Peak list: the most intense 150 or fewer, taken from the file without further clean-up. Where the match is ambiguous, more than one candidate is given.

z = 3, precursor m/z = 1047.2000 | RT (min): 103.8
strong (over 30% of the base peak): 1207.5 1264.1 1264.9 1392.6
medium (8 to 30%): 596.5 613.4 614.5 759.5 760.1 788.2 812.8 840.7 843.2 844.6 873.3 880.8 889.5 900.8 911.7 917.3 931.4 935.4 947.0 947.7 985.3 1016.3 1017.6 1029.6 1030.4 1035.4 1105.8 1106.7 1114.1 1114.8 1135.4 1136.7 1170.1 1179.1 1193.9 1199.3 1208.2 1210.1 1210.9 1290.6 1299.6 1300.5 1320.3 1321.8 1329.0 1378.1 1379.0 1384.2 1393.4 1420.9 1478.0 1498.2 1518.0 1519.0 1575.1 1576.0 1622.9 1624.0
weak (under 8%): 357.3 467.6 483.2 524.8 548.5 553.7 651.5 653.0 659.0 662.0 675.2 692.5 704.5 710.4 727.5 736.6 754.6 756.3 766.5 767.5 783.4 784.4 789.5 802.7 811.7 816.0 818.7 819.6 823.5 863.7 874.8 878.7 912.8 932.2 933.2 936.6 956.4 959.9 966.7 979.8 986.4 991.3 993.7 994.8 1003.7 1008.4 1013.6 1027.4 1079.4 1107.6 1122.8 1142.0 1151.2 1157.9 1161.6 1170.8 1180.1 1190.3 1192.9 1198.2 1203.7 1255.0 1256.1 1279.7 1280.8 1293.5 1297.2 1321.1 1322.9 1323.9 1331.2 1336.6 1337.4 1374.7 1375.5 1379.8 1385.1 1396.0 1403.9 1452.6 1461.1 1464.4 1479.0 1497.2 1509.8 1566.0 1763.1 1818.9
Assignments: y3 357.3, y6-17 or b6-18 596.5, y6 613.4, b7 727.5, y14^2+ 759.5, b8-18 766.5, y15^2+ 816.0, y8 840.7, y23^3+ or b23^3+ 843.2, y16^2+ or y24^3+ 880.8, y9 911.7, y9 isotope 912.8, y17^2+ 931.4, y26^3+ 947.0, y27^3+ 985.3, y20^2+ 1114.1, a11 1136.7, y22^2+ 1207.5, y23^2+ or b23^2+ 1264.1, b12 1279.7, b24^2+ 1299.6, y24^2+ 1320.3, y12 1321.8, y12 isotope 1322.9, y25^2+ 1384.2, b26^2+ 1392.6, y13 1420.9, b14 1509.8, y14 1518.0, y14 isotope 1519.0, b15 1622.9, b17 1818.9
Top candidate: SVDAQIIGEH(cam)GDTELPVWSHANIAGQPLK
ID confidence: likely, 65%
Close rivals: SVDAQIIGEHGD(cam)TELPVWSHANIAGQPLK (long shot, 5%)
These differ only in where the modification sits.
Measured neutral mass: 3138.578 Da

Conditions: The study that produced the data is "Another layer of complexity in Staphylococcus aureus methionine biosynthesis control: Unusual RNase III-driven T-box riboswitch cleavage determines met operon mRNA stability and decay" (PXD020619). The biological source of the sample is Staphylococcus aureus subsp. aureus str. Newman. The enzyme used for digestion was trypsin. Spectra were acquired by CID fragmentation. Fragments were measured at unit resolution, so match them within 0.5 m/z.